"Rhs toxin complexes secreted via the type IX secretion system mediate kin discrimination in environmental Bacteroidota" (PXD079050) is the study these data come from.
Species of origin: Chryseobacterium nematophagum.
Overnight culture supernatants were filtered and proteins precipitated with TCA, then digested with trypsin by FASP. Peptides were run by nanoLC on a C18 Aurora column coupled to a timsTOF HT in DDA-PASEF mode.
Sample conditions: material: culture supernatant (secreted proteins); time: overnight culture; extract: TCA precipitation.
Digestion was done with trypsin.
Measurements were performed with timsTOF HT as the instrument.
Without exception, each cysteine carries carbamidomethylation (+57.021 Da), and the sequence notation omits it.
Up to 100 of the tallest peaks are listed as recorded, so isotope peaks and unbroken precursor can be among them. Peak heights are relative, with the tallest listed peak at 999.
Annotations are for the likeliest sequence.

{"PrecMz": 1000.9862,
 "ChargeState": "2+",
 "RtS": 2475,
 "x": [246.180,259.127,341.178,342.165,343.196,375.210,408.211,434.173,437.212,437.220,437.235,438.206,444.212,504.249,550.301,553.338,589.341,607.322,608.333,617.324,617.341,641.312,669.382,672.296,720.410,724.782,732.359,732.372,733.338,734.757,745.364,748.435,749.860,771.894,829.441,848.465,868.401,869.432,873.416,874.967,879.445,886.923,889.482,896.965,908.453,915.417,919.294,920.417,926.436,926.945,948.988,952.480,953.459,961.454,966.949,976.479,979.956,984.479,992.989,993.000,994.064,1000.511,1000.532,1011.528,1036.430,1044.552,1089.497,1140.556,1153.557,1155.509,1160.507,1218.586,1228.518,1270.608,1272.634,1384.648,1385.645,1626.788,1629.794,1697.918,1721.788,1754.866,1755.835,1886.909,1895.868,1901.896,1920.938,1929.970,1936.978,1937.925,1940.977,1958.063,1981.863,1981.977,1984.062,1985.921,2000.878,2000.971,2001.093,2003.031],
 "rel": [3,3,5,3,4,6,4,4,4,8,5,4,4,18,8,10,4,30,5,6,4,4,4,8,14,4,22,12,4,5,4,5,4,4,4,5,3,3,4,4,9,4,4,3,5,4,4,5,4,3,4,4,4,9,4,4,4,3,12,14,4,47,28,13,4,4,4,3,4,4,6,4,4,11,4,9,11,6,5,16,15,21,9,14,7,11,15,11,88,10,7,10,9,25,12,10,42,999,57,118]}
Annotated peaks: 437.212 -> y_3 +FDR, 550.301 -> y_4 +L, 607.322 -> y_5 +G, 720.410 -> y_6 +L, 848.465 -> y_7 +Q, 1011.528 -> y_8 +Y, 1384.648 -> y_11 +DEE, 1754.866 -> y_14 +KEI, 1901.896 -> y_15 +M(+15.99), 375.210 -> b_3 +VM(+15.99)K, 504.249 -> b_4 +E, 617.341 -> b_5 +I, 732.359 -> b_6 +D, 553.338 -> b_5-CH4SO, 589.341 -> a_5, 2000.971 -> parent, 1385.645 -> y_11+i
Rank 1: VM(+15.99)KEIDEEYQLGLFDR, probability 90%
PTMs: oxidation on M2
Theoretical neutral mass: 1999.9561 Da
Bond coverage: 12 of 15
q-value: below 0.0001
Order not shown by the fragments: F14-R16